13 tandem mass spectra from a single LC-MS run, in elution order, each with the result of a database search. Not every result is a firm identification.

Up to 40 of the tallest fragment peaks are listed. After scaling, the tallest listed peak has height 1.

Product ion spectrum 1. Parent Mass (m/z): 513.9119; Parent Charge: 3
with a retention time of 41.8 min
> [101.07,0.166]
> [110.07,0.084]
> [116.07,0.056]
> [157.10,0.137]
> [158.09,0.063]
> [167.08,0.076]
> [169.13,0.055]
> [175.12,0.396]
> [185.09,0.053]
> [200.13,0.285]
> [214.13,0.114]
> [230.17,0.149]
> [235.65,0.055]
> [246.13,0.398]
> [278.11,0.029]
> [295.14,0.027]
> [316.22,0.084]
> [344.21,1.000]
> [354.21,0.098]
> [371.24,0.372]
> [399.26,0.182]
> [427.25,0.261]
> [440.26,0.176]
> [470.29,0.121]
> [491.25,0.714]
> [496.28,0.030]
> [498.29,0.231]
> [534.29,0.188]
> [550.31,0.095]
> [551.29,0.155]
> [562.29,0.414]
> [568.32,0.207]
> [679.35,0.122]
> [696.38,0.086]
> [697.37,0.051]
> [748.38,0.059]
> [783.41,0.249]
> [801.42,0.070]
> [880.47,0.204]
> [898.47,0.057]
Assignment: [TMT6plex]-NM[Oxidation]APSQQS[Phospho]PVR
Match confidence: 0.95
Alternatives: none close
Elemental formula: C57[13C]4H104N18[15N]O23PS
Calculated monoisotopic mass: 1538.7115 Da
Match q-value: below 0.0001
Stretches of unproven order: P4-S8, P9-V10
Annotation: 101.07 -> imm(Q), 157.10 -> PS-28 internal, 158.09 -> y1-17, 167.08 -> PS-18 internal, 175.12 -> y1, 185.09 -> PS internal, 230.17 -> tag ion, 316.22 -> a1, 344.21 -> b1, 354.21 -> y3-17, 371.24 -> y3, 427.25 -> b2-64, 440.26 -> y4-98, 491.25 -> b2, 498.29 -> b3-64, 534.29 -> a3, 562.29 -> b3, 568.32 -> y5-98, 696.38 -> y6-98, 783.41 -> y7-98, 880.47 -> y8-98

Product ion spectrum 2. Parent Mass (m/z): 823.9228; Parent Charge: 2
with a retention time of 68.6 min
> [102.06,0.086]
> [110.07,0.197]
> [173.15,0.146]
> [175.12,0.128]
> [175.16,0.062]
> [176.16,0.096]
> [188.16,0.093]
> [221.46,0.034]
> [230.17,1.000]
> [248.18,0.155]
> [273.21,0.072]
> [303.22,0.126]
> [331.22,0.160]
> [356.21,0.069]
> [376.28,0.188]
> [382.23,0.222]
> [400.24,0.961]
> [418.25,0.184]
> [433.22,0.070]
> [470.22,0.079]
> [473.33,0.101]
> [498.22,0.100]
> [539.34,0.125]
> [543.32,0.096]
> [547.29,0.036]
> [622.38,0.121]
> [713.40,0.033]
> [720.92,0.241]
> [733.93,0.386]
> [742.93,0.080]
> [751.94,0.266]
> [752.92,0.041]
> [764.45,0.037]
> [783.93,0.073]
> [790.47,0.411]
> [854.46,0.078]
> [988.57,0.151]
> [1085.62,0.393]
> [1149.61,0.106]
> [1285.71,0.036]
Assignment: [TMT6plex]-TS[Phospho]PPTPAM[Oxidation]YK[TMT6plex]
Match confidence: 0.90
Alternatives: [TMT6plex]-TSPPT[Phospho]PAM[Oxidation]YK[TMT6plex] [0.05]
Elemental formula: C65[13C]8H118N13[15N]2O23PS
Calculated monoisotopic mass: 1645.8192 Da
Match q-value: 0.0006
Stretches of unproven order: P3-T5, P6-M8
Annotation for the first candidate: 230.17 -> tag ion, 303.22 -> a1, 331.22 -> b1, 376.28 -> y1, 400.24 -> b2-98, 470.22 -> a2, 498.22 -> b2, 539.34 -> y2, 622.38 -> y3-64, 790.47 -> y5-64, 854.46 -> y5, 988.57 -> y7-64, 1085.62 -> y8-64, 1149.61 -> y8

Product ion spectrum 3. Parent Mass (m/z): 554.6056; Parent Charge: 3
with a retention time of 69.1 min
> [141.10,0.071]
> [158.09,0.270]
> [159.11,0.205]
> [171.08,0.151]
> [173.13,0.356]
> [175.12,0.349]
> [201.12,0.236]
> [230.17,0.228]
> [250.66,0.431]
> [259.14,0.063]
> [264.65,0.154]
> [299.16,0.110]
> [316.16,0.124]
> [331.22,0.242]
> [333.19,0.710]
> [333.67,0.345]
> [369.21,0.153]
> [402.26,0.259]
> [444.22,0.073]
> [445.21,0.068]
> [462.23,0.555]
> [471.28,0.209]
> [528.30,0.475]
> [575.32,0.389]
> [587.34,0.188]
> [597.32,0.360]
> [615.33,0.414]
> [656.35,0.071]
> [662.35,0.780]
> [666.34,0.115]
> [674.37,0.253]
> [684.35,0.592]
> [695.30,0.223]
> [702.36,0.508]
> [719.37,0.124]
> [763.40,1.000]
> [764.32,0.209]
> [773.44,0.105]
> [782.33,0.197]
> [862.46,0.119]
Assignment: [TMT6plex]-TAS[Phospho]GSSVTSLEGTR
Match confidence: 0.99
Alternatives: none close
Elemental formula: C61[13C]4H114N18[15N]O29P
Calculated monoisotopic mass: 1660.7872 Da
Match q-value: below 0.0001
Stretches of unproven order: S3-S6, G12-T13
Annotation: 158.09 -> y1-17, 173.13 -> VT-28 internal, 175.12 -> y1, 201.12 -> VT internal, 230.17 -> tag ion, 259.14 -> y2-17, 316.16 -> y3-17, 331.22 -> b1, 333.19 -> y3, 402.26 -> b2, 444.22 -> y4-18, 445.21 -> y4-17, 462.23 -> y4, 471.28 -> b3-98, 528.30 -> b4-98, 575.32 -> y5, 615.33 -> b5-98, 662.35 -> y6, 695.30 -> b5-18, 702.36 -> b6-98, 763.40 -> y7, 782.33 -> b6-18, 862.46 -> y8

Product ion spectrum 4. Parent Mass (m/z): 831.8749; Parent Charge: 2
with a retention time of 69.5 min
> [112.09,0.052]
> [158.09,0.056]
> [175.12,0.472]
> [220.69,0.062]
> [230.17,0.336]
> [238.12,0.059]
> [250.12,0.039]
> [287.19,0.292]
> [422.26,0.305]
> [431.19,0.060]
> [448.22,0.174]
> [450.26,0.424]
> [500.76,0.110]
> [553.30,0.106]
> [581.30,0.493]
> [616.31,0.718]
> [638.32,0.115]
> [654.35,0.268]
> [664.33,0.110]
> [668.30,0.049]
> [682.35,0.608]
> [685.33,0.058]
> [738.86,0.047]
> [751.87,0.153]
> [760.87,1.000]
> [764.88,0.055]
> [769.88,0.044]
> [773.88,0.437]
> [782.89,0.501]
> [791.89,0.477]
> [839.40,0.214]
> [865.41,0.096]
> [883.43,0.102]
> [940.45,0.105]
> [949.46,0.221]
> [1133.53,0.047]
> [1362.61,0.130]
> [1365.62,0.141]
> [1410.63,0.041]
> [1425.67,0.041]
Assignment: [TMT6plex]-GYMTPTS[Phospho]PAGSER
Match confidence: 0.95
Alternatives: none close
Elemental formula: C64[13C]4H109N17[15N]O26PS
Calculated monoisotopic mass: 1661.7323 Da
Stretches of unproven order: P5-S7, P8-A9, G10-E12
Annotation: 112.09 -> imm(R-17), 158.09 -> y1-17, 175.12 -> y1, 230.17 -> tag ion, 287.19 -> b1, 422.26 -> a2, 431.19 -> y4-17, 448.22 -> y4, 450.26 -> b2, 553.30 -> a3, 581.30 -> b3, 616.31 -> y6, 654.35 -> a4, 664.33 -> b4-18, 682.35 -> b4, 685.33 -> y7-98, 782.89 -> p-98^2, 883.43 -> y9-98, 949.46 -> b7-98

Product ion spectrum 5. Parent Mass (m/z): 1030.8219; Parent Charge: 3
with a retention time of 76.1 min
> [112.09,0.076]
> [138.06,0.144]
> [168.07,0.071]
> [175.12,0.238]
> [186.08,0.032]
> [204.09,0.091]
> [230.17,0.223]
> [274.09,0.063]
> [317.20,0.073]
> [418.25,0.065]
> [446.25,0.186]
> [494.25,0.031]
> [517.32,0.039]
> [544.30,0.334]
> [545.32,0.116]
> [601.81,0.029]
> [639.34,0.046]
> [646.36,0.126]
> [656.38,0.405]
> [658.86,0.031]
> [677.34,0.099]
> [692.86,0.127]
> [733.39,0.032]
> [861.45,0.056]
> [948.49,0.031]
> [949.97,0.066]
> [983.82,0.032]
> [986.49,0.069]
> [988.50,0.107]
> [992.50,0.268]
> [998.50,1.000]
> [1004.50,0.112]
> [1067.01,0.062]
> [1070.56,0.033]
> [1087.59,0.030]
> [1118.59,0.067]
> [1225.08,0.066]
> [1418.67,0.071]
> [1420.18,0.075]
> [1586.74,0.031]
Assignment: [TMT6plex]-SEVTSQSGLSNSSDS[Phospho]LDSSTRPPSVTR
Match confidence: 0.90
Alternatives: none close
Elemental formula: C118[13C]4H206N36[15N]O54P
Calculated monoisotopic mass: 3089.4353 Da
Stretches of unproven order: G8-L9, S10-L16, S18-R21, P22-T26
Annotation: 112.09 -> imm(R-17), 175.12 -> y1, 230.17 -> tag ion, 317.20 -> b1, 418.25 -> a2, 446.25 -> b2, 517.32 -> a3, 544.30 -> y10^2, 545.32 -> b3, 601.81 -> y11^2, 639.34 -> y6-17, 646.36 -> b4, 656.38 -> y6, 692.86 -> y13-98^2, 733.39 -> b5, 861.45 -> b6, 948.49 -> b7, 1070.56 -> y10-17, 1087.59 -> y10, 1118.59 -> b9

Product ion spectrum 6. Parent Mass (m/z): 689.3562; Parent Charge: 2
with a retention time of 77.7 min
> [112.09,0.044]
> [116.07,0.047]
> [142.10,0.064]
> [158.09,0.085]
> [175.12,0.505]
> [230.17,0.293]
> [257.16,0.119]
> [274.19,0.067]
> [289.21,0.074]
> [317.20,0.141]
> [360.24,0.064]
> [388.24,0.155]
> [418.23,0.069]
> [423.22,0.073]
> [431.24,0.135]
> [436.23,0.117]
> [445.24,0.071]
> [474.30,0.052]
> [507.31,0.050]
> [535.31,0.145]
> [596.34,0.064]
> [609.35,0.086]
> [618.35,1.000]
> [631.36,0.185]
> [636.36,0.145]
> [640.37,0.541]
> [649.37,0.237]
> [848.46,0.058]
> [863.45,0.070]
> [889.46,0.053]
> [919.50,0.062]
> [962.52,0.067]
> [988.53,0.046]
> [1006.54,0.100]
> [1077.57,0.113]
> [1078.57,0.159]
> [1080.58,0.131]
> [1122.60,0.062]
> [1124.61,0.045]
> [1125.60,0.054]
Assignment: [TMT6plex]-SAFTTS[Phospho]TVVR
Match confidence: 0.75
Alternatives: [TMT6plex]-SAFTT[Phospho]STVVR [0.15]
Annotation for the first candidate: 112.09 -> imm(R-17), 158.09 -> y1-17, 175.12 -> y1, 230.17 -> tag ion, 257.16 -> y2-17, 274.19 -> y2, 289.21 -> a1, 317.20 -> b1, 360.24 -> a2, 388.24 -> b2, 474.30 -> y4, 507.31 -> a3, 535.31 -> b3, 618.35 -> b4-18, 636.36 -> b4, 640.37 -> p-98^2, 1006.54 -> b8-98

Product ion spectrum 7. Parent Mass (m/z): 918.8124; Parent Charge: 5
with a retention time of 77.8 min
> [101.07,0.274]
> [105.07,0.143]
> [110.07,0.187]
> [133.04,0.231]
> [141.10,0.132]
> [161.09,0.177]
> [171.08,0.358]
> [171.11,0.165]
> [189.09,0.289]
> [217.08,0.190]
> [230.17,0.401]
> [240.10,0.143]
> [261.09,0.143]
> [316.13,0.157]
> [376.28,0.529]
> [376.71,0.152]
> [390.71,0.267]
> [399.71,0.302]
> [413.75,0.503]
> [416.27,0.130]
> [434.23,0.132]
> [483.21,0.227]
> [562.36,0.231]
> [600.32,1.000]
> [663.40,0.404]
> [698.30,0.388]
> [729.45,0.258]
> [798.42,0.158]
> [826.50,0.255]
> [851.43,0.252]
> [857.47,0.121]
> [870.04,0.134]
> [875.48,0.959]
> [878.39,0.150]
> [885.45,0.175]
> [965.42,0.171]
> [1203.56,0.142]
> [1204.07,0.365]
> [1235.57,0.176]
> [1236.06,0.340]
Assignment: [TMT6plex]-SVS[Phospho]DPTSC[Carbamidomethyl]TSSEAVSTSQPAM[Oxidation]AAC[Carbamidomethyl]QHQHSSTGDPDTWK[TMT6plex]
Match confidence: 0.60
Alternatives: none close
Annotation: 101.07 -> imm(Q), 110.07 -> imm(H), 133.04 -> imm(C(cam)), 161.09 -> TS-28 internal, 171.08 -> TS-18 internal, 171.11 -> AV internal, 189.09 -> TS internal, 217.08 -> SE internal, 230.17 -> tag ion, 316.13 -> PAM[Oxidation] internal, 376.28 -> y1, 416.27 -> b2, 562.36 -> y2, 600.32 -> b4-98, 663.40 -> y3, 698.30 -> b4, 798.42 -> b6-98, 857.47 -> y5-18, 875.48 -> y5, 878.39 -> b6-18, 885.45 -> b7-98, 965.42 -> b7-18, 1203.56 -> y20-64^2, 1204.07 -> y20-64^2 M+1, 1235.57 -> y20^2, 1236.06 -> y20^2 M+1

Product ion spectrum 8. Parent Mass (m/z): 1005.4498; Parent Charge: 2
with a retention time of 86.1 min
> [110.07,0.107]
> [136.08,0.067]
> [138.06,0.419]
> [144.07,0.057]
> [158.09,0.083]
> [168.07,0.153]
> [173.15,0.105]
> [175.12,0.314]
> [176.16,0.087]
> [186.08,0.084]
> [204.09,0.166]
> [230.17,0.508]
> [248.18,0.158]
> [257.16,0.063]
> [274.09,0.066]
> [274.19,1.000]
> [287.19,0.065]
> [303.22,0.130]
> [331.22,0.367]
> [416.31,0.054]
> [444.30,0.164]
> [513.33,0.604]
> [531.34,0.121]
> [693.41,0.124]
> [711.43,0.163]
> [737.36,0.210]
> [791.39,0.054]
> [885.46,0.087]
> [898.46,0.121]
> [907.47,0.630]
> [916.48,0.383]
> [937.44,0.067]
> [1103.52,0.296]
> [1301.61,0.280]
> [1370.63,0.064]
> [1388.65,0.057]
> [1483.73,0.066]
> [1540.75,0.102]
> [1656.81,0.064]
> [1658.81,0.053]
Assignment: [TMT6plex]-TLSPT[Phospho]PS[Phospho]AEGYQDVR
Match confidence: 0.65
Alternatives: [TMT6plex]-TLS[Phospho]PTPS[Phospho]AEGYQDVR [0.35]
Annotation for the first candidate: 136.08 -> imm(Y), 158.09 -> y1-17, 175.12 -> y1, 230.17 -> tag ion, 257.16 -> y2-17, 274.19 -> y2, 303.22 -> a1, 331.22 -> b1, 416.31 -> a2, 444.30 -> b2, 513.33 -> b3-18, 531.34 -> b3, 711.43 -> b5-98, 737.36 -> y6, 791.39 -> b5-18, 937.44 -> y8, 1103.52 -> y10-98

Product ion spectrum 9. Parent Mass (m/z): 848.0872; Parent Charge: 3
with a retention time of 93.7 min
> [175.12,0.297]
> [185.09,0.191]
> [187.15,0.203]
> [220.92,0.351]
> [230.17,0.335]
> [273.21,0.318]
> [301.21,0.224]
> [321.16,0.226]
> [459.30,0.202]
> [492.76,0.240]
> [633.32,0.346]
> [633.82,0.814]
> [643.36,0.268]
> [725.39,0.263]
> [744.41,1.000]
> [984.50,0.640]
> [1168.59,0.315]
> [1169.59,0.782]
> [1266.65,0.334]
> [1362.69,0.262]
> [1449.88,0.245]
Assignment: [TMT6plex]-ASPTGTPGTT[Phospho]PPPSPGGGVGGAAWR
Match confidence: 0.70
Alternatives: [TMT6plex]-ASPTGTPGT[Phospho]TPPPSPGGGVGGAAWR [0.15]
Annotation for the first candidate: 175.12 -> y1, 185.09 -> SP internal, 230.17 -> tag ion, 273.21 -> a1, 301.21 -> b1, 492.76 -> y11^2, 633.32 -> y14^2, 643.36 -> b5, 744.41 -> b6, 984.50 -> y11, 1168.59 -> y13, 1362.69 -> y15

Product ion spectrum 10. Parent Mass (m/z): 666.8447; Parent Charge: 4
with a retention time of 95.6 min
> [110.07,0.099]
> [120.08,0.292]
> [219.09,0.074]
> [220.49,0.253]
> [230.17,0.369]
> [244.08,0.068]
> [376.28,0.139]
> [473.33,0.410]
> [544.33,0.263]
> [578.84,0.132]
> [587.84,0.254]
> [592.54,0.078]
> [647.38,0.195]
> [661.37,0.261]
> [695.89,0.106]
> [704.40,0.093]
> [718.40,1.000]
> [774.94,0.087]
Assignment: [TMT6plex]-LK[TMT6plex]EEESFNIQNSM[Oxidation]S[Phospho]PK[TMT6plex]
Match confidence: 0.75
Alternatives: [TMT6plex]-LK[TMT6plex]EEESFNIQNS[Phospho]M[Oxidation]SPK[TMT6plex] [0.15]
Annotation for the first candidate: 120.08 -> imm(F), 230.17 -> tag ion, 376.28 -> y1, 473.33 -> y2, 544.33 -> b5^2, 578.84 -> b6-18^2, 587.84 -> b6^2, 661.37 -> b7^2, 718.40 -> b8^2, 774.94 -> b9^2

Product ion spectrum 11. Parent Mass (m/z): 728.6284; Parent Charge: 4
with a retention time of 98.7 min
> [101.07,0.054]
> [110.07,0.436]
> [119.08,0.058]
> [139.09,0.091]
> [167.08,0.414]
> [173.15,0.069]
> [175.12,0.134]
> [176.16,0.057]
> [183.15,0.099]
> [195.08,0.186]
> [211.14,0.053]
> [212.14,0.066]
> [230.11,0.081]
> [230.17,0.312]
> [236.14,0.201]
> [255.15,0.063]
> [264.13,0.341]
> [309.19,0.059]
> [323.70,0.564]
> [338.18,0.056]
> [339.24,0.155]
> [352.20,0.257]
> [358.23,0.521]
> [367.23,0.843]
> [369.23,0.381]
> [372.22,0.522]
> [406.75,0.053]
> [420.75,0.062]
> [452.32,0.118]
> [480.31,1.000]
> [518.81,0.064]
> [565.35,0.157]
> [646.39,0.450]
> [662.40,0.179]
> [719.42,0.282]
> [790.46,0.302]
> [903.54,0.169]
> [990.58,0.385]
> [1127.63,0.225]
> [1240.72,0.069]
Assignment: [TMT6plex]-HLPS[Phospho]PPLTQEM[Oxidation]DLHSIAGPPVPPR
Match confidence: 0.99
Alternatives: none close
Elemental formula: C124[13C]4H205N33[15N]O39PS
Calculated monoisotopic mass: 2910.4666 Da
Stretches of unproven order: P3-D12, P20-V21
Annotation: 101.07 -> imm(Q), 110.07 -> imm(H), 175.12 -> y1, 183.15 -> LP-28 internal, 211.14 -> LP internal, 230.11 -> TQ internal, 230.17 -> tag ion, 255.15 -> y2-17, 323.70 -> b4-98^2, 338.18 -> LHS internal, 339.24 -> a1, 352.20 -> y3-17, 367.23 -> b1, 369.23 -> y3, 372.22 -> b5-98^2, 420.75 -> b6-98^2, 452.32 -> a2, 480.31 -> b2, 565.35 -> y5, 646.39 -> b4-98, 662.40 -> y6, 719.42 -> y7, 790.46 -> y8, 903.54 -> y9, 990.58 -> y10, 1127.63 -> y11, 1240.72 -> y12

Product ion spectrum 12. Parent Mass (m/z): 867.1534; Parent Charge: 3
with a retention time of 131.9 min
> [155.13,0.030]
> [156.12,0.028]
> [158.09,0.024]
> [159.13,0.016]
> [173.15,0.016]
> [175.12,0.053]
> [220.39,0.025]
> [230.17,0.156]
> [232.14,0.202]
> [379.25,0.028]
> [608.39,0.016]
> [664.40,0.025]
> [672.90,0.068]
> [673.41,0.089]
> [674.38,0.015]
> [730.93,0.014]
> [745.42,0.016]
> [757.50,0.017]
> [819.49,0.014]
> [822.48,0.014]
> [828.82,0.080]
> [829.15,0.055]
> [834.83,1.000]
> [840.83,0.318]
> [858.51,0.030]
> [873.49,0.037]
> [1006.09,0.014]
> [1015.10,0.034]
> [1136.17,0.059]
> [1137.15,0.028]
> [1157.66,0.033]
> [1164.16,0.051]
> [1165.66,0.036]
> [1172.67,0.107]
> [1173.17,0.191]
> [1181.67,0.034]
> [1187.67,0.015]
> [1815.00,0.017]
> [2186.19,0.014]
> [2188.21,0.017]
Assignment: [TMT6plex]-TK[TMT6plex]S[Phospho]VGEDEK[TMT6plex]LASLLEGR
Match confidence: 0.65
Alternatives: [TMT6plex]-T[Phospho]K[TMT6plex]SVGEDEK[TMT6plex]LASLLEGR [0.35]
Annotation for the first candidate: 158.09 -> y1-17, 175.12 -> y1, 230.17 -> tag ion, 232.14 -> y2, 379.25 -> b3-98^2, 608.39 -> y9^2, 664.40 -> y10-17^2, 672.90 -> y10^2, 673.41 -> y10^2 M+1, 674.38 -> y6, 745.42 -> y7, 757.50 -> b3-98, 822.48 -> b9-98^2, 858.51 -> y8, 1157.66 -> b7-98

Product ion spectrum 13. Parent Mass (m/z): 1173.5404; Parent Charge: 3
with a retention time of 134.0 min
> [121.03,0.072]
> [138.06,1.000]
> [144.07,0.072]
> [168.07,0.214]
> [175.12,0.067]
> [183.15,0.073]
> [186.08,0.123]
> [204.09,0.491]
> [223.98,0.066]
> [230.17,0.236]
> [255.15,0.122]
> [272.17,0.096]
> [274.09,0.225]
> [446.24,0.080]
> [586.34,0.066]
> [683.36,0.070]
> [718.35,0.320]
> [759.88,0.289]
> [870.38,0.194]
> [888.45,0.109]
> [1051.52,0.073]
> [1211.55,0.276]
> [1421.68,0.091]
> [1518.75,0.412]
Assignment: [TMT6plex]-SS[Phospho]SLDALVADSEGEGGSEPPIC[Carbamidomethyl]YAVGSQSSPR
Match confidence: 0.35
Alternatives: [TMT6plex]-SSS[Phospho]LDALVADSEGEGGSEPPIC[Carbamidomethyl]YAVGSQSSPR [0.30]; [TMT6plex]-S[Phospho]SSLDALVADSEGEGGSEPPIC[Carbamidomethyl]YAVGSQSSPR [0.25]
Annotation for the first candidate: 175.12 -> y1, 230.17 -> tag ion, 255.15 -> y2-17, 272.17 -> y2, 446.24 -> y4, 586.34 -> b4-98, 718.35 -> y7, 759.88 -> y14^2, 870.38 -> b6, 888.45 -> y9, 1051.52 -> y10, 1211.55 -> y11, 1421.68 -> y13, 1518.75 -> y14

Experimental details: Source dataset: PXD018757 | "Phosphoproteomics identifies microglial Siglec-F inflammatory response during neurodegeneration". Derived from Mus musculus. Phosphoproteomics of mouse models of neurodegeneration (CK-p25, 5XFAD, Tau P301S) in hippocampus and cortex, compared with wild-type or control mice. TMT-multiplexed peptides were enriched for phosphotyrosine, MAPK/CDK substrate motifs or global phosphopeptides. The sample: method: TMT labelled, phosphopeptide enrichment, LC-MS/MS. The digest was prepared with trypsin. Peptides were fragmented with HCD.